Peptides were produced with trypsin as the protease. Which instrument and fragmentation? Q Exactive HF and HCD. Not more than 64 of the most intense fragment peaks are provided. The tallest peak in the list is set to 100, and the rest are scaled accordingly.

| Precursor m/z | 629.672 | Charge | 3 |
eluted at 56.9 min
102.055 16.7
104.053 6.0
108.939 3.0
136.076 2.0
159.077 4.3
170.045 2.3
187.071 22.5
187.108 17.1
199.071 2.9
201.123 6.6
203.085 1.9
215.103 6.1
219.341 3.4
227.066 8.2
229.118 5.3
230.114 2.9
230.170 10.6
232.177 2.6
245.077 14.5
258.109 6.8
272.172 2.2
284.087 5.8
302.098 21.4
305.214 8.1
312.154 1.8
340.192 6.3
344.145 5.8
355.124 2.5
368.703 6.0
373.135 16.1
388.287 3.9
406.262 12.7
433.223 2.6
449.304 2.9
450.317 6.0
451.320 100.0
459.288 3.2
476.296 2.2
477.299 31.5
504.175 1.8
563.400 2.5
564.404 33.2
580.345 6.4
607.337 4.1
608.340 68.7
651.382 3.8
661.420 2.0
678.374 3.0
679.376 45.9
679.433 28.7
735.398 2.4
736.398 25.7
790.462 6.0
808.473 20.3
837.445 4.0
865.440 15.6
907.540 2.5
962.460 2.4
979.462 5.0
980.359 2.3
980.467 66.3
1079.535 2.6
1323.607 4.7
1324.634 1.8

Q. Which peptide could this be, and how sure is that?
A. (+304.21)-TAMAGEDVEDIK(+304.21), 0.99

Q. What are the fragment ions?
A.
451.32  y1
564.40  y2
679.43  y3
808.47  y4
907.54  y5
406.26  b1
477.30  b2
608.34  b3
679.38  b4
736.40  b5
865.44  b6
980.47  b7
1079.54  b8
1323.61  b10
661.42  y3-H2O
790.46  y4-H2O
459.29  b2-H2O
962.46  b7-H2O
449.30  a2
580.35  a3
651.38  a4
837.45  a6
159.08  internal GE-CO
187.07  internal GE
187.11  internal DV-CO
201.12  internal VE-CO
203.09  internal AM
215.10  internal DV
227.07  internal ED-H2O
229.12  internal VE
245.08  internal ED
258.11  internal AGE
284.09  internal GED-H2O
302.10  internal GED
344.15  internal EDV
373.14  internal AGED
102.06  E immonium
104.05  M immonium
305.21  cleaved tag

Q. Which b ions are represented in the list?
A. b1, b2, b3, b4, b5, b6, b7, b8 and b10.